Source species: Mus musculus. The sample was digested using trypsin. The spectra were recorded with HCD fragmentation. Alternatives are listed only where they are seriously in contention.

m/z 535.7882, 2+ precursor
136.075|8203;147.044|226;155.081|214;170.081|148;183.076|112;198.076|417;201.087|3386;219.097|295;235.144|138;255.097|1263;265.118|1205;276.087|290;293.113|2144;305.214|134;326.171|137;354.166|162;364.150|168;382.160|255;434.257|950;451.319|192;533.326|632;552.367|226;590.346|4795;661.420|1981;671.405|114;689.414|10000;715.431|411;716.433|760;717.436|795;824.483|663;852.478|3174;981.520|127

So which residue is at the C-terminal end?
A = alanine.

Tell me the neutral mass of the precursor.
From (m/z − 1.00728) × 2 we get 1069.562 Da.

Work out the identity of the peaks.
{"immonium Y": 136.075, "y2-H2O": 201.087, "y2": 219.097, "internal YE-CO": 265.118, "internal YE": 293.113, "tag ion": 305.214, "y3-H2O": 364.150, "y3": 382.160, "b1": 434.257, "b2": 533.326, "b3": 590.346, "a4": 661.420, "b4-H2O": 671.405, "b4": 689.414, "a5": 824.483, "b5": 852.478, "b6": 981.520}

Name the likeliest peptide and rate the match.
{"[TMTpro]-EVGVYEA": "99%"}

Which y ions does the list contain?
y2 and y3.

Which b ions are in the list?
b1, b2, b3, b4, b5 and b6.